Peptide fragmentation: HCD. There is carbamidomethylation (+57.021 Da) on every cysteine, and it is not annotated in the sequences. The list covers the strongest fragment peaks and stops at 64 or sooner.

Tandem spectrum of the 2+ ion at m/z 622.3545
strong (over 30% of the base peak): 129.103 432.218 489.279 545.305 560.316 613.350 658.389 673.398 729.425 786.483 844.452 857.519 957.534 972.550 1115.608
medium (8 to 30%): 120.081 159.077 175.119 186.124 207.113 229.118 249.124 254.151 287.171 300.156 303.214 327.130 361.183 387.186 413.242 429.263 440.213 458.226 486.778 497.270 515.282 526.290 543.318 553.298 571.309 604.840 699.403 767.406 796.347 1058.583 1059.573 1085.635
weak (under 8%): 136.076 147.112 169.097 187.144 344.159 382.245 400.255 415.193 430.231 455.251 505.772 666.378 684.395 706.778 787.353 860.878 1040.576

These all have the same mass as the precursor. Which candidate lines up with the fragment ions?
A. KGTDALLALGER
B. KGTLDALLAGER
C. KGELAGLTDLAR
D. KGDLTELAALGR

The answer is B. Matches (b and y ions) = 10 for A, 15 for B, 4 for C and 6 for D.

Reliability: 99%
Interpreted peaks: y1 = 175.119, y3 = 361.183, y4 = 432.218, y5 = 545.305, y6 = 658.389, y7 = 729.425, y8 = 844.452, y9 = 957.534, y10 = 1058.583, y11 = 1115.608, b2 = 186.124, b3 = 287.171, b4 = 400.255, b5 = 515.282, b7 = 699.403, y3-NH3 = 344.159, y4-NH3 = 415.193, y10-H2O = 1040.576, b2-NH3 = 169.097, b4-H2O = 382.245, b5-H2O = 497.270, b11-H2O^2 = 526.290, prec-H2O^2 = 613.350, int. GT = 159.077, int. LD = 229.118, int. LDA = 300.156, int. GTLD = 387.186, int. LDAL = 413.242